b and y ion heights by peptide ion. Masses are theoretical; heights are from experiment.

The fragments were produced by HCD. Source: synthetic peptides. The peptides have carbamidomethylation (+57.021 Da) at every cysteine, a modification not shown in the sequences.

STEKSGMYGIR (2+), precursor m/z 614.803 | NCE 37
	mz 783.382 intens 100 = y7
	mz 696.350 intens 38 = y6
	mz 911.477 intens 27 = y8
	mz 175.119 intens 22 = y1
	mz 1040.519 intens 17 = y9
	mz 508.288 intens 11 = y4
	mz 456.242 intens 9 = y8++
	mz 189.087 intens 9 = b2
	mz 345.224 intens 6 = y3
	mz 639.328 intens 4 = y5
	mz 533.257 intens 4 = b5
	mz 571.287 intens 3 = y10++
	mz 318.130 intens 2 = b3
	mz 520.763 intens 2 = y9++

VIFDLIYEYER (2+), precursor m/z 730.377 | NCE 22
	mz 759.331 intens 100 = y5
	mz 1247.594 intens 94 = y9
	mz 213.160 intens 65 = b2
	mz 872.415 intens 62 = y6
	mz 588.339 intens 41 = b5
	mz 701.423 intens 30 = b6
	mz 1100.526 intens 28 = y8
	mz 475.255 intens 25 = b4
	mz 624.301 intens 25 = y9++
	mz 596.267 intens 23 = y4
	mz 985.499 intens 19 = y7
	mz 467.225 intens 14 = y3
	mz 360.228 intens 9 = b3
	mz 864.487 intens 7 = b7
	mz 304.162 intens 6 = y2
	mz 175.119 intens 5 = y1
	mz 993.529 intens 5 = b8
	mz 680.843 intens 4 = y10++
	mz 1360.678 intens 2 = y10
	mz 1156.593 intens 2 = b9
	mz 1285.635 intens 1 = b10
	mz 493.253 intens 1 = y7++

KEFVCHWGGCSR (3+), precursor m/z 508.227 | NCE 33
	mz 536.225 intens 100 = y5
	mz 722.304 intens 66 = y6
	mz 633.269 intens 34 = y10++
	mz 697.790 intens 29 = y11++
	mz 510.200 intens 23 = y8++
	mz 859.363 intens 20 = y7
	mz 430.185 intens 17 = y7++
	mz 801.371 intens 16 = b6
	mz 1019.393 intens 13 = y8
	mz 479.203 intens 12 = y4
	mz 559.735 intens 12 = y9++
	mz 664.312 intens 6 = b5
	mz 175.119 intens 4 = y1
	mz 504.282 intens 4 = b4
	mz 401.189 intens 3 = b6++
	mz 258.145 intens 3 = b2
	mz 422.182 intens 3 = y3
	mz 1118.462 intens 2 = y9
	mz 262.151 intens 2 = y2
	mz 361.656 intens 2 = y6++
	mz 494.229 intens 2 = b7++
	mz 405.213 intens 2 = b3
	mz 522.740 intens 1 = b8++

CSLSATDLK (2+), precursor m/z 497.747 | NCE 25
	mz 634.341 intens 100 = y6
	mz 747.425 intens 88 = y7
	mz 248.070 intens 47 = b2
	mz 260.197 intens 37 = y2
	mz 834.457 intens 31 = y8
	mz 547.309 intens 28 = y5
	mz 361.154 intens 21 = b3
	mz 476.271 intens 15 = y4
	mz 735.298 intens 10 = b7
	mz 147.113 intens 10 = y1
	mz 448.186 intens 6 = b4
	mz 375.224 intens 5 = y3
	mz 374.216 intens 3 = y7++
	mz 848.382 intens 1 = b8
	mz 519.223 intens 1 = b5
	mz 620.271 intens 1 = b6
	mz 417.732 intens 1 = y8++
	mz 317.674 intens 1 = y6++